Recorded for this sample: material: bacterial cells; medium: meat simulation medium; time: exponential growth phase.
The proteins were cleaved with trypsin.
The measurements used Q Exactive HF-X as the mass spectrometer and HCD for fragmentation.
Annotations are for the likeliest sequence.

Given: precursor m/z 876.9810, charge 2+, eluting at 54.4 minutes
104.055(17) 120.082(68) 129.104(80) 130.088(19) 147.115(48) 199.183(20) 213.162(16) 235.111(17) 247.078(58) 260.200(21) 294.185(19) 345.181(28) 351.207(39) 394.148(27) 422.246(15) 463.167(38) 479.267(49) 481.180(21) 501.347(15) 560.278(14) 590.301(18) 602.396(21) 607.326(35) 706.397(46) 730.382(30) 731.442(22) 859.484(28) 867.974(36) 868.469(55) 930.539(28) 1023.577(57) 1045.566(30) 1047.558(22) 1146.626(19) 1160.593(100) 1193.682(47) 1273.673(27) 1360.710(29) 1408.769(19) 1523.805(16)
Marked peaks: 147.115 (y1+ +K); 294.185 (y2+ +F); 351.207 (y3+ +G); 422.246 (y4+ +A); 479.267 (y5+ +G); 607.326 (y6+ +Q); 706.397 (y7+ +V); 1023.577 (y10+ +FGI); 1193.682 (y12+ +GL); 1408.769 (y14+ +SQ); 1523.805 (y15+ +D); 345.181 (b3+ +KTD); 560.278 (b5+ +SQ); 730.382 (b7+ +GL); 1047.558 (b10+ +FGI); 1146.626 (b11+ +V); 129.104 (y1-H2O+); 130.088 (y1-NH3+); 590.301 (y6-NH3+); 859.484 (y9-NH3+); 867.974 (p-H2O++); 868.469 (p-NH3++); 213.162 (internal IV); 120.082 (immonium F)
ID: KTDSQGLFGIVQGAGFK
Reliability: very high, 99%
Monoisotopic mass: 1751.9206 Da | Precursor mass error: +15.3 ppm | Share of listed intensity explained: 63% | Bond coverage: 11 of 16 | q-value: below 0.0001 | Residues whose order the peaks leave open: K1-T2, S4-Q5, G6-L7, F8-I10
Probable second peptide in the scan: MDFSIDDAQETGAIIK [z=2] - 247.078 (b2+); 260.200 (y2+); 394.148 (b3+); 481.180 (b4+); 501.347 (y5+); 602.396 (y6+); 731.442 (y7+); 930.539 (y9+); 1045.566 (y10+); 1160.593 (y11+); 1273.673 (y12+); 1360.710 (y13+)